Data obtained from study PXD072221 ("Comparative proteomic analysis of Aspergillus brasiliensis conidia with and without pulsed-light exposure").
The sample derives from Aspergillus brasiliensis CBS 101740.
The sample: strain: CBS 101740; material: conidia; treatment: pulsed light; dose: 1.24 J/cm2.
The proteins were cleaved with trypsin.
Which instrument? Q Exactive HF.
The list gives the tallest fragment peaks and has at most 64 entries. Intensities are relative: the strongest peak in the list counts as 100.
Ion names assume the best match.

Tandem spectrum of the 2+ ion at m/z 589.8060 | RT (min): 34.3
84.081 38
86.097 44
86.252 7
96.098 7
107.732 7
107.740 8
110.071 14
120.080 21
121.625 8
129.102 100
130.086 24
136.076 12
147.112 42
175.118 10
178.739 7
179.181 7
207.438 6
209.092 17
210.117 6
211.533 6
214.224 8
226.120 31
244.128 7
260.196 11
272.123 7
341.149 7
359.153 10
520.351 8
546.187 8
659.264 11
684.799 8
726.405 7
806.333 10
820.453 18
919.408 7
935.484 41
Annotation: 147.112 is y1 +K; 260.196 is y2 +L; 520.351 is y4 +FL; 820.453 is y7 +GNE; 935.484 is y8 +D; 244.128 is b2 +DK; 359.153 is b3 +D; 659.264 is b6 +GNE; 806.333 is b7 +F; 919.408 is b8 +L; 129.102 is y1-H2O; 130.086 is y1-NH3; 226.120 is b2-H2O; 341.149 is b3-H2O; 84.081 is K-NH3 immonium; 86.097 is L/I immonium; 120.080 is F immonium
Candidates: {"DKDGNEFLLK": "99%"}
PTMs: none; Chemical formula: C52H83N13O18; Theoretical neutral mass: 1177.5979 Da; Share of listed intensity explained: 73%; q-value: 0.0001; From protein: Aconitate hydratase, mitochondrial (ASPBRDRAFT_40905, A0A1L9UNG2); Residues: 497-506; Order not fixed by the main ion series: D1-K2, G4-E6